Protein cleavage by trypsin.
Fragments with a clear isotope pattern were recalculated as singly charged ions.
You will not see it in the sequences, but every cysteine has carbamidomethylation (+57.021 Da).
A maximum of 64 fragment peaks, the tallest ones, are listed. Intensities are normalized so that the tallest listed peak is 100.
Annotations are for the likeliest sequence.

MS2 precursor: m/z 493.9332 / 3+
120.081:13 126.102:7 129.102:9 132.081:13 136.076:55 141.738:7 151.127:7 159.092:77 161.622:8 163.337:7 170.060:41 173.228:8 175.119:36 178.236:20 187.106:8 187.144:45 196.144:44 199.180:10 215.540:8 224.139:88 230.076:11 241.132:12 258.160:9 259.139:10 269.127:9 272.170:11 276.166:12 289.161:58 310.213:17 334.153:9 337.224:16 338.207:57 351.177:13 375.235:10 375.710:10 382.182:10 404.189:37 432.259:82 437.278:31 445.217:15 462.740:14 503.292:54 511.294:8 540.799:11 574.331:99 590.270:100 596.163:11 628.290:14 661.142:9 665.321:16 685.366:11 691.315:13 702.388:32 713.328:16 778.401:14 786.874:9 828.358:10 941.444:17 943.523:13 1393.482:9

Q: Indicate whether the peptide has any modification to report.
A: No, none to report.

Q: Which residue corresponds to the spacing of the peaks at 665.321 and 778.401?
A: The match is leucine or isoleucine (L/I): gap 113.080, residue mass 113.084.

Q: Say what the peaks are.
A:
m/z 175.12: y1 +R
m/z 276.17: y2 +T
m/z 375.24: y3 +V
m/z 432.26: y4 +G
m/z 503.29: y5 +A
m/z 574.33: y6 +A
m/z 702.39: y7 +Q
m/z 943.52: y9 +QL
m/z 540.80: y10(2+) +H
m/z 665.32: b5
m/z 778.40: b6 +L
m/z 259.14: y2-NH3
m/z 685.37: y7-NH3
m/z 382.18: b3-H2O
m/z 445.22: b7-NH3(2+)
m/z 258.16: a2
m/z 351.18: internal VNH
m/z 159.09: imm(W)

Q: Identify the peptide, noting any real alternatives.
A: WVNHQLQAAGVTR
Probability correct: 99%

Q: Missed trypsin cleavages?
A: No missed cleavages.